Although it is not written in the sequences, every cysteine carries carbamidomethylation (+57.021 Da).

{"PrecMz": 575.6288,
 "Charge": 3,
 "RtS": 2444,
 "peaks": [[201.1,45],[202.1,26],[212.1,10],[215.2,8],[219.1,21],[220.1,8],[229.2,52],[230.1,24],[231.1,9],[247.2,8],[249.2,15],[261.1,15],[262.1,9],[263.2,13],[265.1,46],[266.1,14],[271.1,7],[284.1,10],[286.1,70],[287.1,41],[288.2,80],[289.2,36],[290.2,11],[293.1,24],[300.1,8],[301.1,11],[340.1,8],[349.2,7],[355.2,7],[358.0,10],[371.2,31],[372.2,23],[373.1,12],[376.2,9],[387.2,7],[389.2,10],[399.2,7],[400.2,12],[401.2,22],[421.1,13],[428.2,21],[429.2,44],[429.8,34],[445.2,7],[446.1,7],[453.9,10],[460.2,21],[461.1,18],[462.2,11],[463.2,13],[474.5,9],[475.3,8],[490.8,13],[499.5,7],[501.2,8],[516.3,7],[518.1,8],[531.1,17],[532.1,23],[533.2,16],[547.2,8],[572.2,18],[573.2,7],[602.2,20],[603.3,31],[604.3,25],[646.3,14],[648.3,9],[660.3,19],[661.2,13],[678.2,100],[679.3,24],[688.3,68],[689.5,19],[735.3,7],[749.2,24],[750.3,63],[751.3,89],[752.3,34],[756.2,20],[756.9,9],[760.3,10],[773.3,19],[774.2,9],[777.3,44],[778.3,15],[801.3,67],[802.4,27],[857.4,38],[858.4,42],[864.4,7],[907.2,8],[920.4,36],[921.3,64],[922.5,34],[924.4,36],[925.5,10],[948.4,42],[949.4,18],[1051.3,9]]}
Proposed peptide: DRGVPYLFVTNNSSR
Match confidence: confident
PTMs: none
Calculated mass: 1723.8642 Da
Precursor mass error: +0.2 ppm
Intensity explained: 28%
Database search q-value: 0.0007
From protein: 5'-nucleotidase YutF (yutF, O32125)
Organism: Bacillus subtilis
Residues whose order the peaks leave open: D1-V4, T10-N11, S14-R15
Annotated peaks:
ion	m/z
y_2	262.1
b_5(2+)	263.2
a_3	301.1
y_3	349.2
y_7(2+)	389.2
a_4	400.2
b_7(2+)	401.2
b_4	428.2
y_4-H2O	445.2
y_4	463.2
y_6-H2O or a_6	660.3
y_6	678.2
y_6 iso1	679.3
b_6	688.3
b_6 iso1	689.5
y_7-NH3	760.3
y_7	777.3
y_7 iso1	778.3
b_7	801.3
b_7 iso1	802.4
y_8	924.4
y_8 iso1	925.5
b_8	948.4
b_8 iso1	949.4

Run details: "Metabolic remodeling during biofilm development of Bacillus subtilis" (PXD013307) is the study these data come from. The sample is from Bacillus subtilis subsp. subtilis NCIB 3610 = ATCC 6051 = DSM 10. Recorded for this sample: strain: NCIB 3610; material: pellicle biofilm cells; time: 32 h. For digestion, trypsin was used. The experiment used HCD for fragmentation. MS2 resolution: low (0.5 m/z tolerance).